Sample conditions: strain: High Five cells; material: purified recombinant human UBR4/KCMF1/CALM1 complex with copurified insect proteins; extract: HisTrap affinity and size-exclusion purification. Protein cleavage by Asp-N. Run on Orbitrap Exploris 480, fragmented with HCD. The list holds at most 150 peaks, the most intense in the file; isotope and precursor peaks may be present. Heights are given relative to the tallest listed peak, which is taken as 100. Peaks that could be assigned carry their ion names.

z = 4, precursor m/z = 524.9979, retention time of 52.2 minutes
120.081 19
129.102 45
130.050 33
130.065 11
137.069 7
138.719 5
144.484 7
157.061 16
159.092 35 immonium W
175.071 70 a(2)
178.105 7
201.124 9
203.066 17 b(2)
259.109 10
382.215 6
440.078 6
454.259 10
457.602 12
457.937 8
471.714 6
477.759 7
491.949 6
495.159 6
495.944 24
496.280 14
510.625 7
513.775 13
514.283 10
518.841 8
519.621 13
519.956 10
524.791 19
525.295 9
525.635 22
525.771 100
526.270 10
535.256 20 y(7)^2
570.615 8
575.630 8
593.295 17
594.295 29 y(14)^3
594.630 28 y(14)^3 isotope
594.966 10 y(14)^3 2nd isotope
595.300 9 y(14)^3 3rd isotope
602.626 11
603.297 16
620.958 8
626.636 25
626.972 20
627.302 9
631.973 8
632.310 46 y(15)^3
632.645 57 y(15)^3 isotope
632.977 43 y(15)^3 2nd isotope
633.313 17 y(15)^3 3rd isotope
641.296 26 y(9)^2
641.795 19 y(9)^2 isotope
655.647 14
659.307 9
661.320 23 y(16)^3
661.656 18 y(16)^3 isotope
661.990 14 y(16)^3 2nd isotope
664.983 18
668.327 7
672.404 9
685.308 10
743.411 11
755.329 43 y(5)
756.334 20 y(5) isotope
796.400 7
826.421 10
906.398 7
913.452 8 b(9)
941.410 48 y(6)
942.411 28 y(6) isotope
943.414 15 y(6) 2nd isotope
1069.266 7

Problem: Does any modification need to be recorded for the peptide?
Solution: Yes, this peptide has carbamidomethylation on C13.

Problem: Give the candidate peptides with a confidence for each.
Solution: DSNGARKSPDKWC[Carbamidomethyl]RYWA [very high, 99%]

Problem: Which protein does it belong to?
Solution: Regulatory protein zeste (LOC113498421, A0A7E5W0Y7), residues 58 to 74.

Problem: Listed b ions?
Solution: b2 and b9.